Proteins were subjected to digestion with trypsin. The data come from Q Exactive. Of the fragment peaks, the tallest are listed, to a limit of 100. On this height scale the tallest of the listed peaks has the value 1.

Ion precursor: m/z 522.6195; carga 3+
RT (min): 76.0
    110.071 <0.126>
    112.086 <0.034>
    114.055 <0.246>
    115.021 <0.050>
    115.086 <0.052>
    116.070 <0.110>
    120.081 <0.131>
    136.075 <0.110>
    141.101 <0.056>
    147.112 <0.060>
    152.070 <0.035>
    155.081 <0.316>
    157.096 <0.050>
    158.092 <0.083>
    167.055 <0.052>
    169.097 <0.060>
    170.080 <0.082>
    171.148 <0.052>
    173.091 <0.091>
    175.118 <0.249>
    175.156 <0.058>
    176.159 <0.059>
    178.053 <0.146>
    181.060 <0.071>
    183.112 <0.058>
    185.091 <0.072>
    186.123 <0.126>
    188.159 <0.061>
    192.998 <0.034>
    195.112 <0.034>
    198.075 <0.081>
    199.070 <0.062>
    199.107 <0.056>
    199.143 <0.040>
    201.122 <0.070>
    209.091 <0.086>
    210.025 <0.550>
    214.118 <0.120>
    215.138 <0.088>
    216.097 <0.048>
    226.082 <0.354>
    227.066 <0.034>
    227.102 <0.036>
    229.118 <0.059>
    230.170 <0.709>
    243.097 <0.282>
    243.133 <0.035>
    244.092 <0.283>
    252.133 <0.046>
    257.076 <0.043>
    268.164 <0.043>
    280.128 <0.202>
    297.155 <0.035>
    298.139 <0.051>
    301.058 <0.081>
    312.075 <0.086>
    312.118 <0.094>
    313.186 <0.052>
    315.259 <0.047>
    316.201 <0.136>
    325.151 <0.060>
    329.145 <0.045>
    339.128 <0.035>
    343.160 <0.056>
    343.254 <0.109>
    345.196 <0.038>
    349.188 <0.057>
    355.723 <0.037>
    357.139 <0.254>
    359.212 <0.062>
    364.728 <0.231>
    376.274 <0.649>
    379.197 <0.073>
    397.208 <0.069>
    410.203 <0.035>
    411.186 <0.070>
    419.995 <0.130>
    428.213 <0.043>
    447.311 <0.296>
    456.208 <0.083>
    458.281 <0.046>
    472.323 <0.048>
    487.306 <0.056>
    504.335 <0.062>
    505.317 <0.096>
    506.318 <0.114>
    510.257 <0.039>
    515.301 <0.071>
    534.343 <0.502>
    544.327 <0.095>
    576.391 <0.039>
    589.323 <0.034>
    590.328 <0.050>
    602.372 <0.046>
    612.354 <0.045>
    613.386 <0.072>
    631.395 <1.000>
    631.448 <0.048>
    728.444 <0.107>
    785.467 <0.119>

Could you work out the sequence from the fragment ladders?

Precursor m/z 522.6195 at 3+ works out to 1564.837 Da neutral mass.

y series, C-terminal residue first, counted from water plus a proton (19.018):
y1 376.274: +357.256 = K(+229.16)
y2 447.311: +71.037 = A
y3 534.343: +87.032 = S
y4 631.395: +97.052 = P
y5 728.444: +97.049 = P
y6 785.467: +57.023 = G
From the end of the y ladder to the whole peptide (MH+): 780.38 = a gap, not read here

Beginning at a proton (1.007), read the b ions from the N-terminus:
b1 114.055: +113.048 = A with the terminal +42.01
b2 243.097: +129.042 = E
b3 357.139: +114.042 = N
b4 456.208: +99.069 = V

Across the two ladders, b 456.208 to the complement of y 785.467: 325.18 = a gap, not read here

From these steps alone: [+42.0106]-AENV(325.18 Da)GPPSAK[+229.1629].

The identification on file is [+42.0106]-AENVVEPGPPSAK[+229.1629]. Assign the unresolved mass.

325.18: VEP, 325.164 by calculation
Peptide mass: 1564.830 Da (calculated).

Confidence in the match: 0.99
Identified fragments: 114.055: b1, 230.170: cleaved tag, 243.097: b2, 252.133: int PGP, 313.186: int NVV, 316.201: y4^2, 325.151: int ENV-H2O, 329.145: a3, 339.128: b3-H2O, 343.160: int ENV, 349.188: int PGPP, 355.723: y5-H2O^2, 357.139: b3, 364.728: y5^2, 376.274: y1, 428.213: a4, 447.311: y2, 456.208: b4, 534.343: y3, 613.386: y4-H2O, 631.395: y4, 728.444: y5, 785.467: y6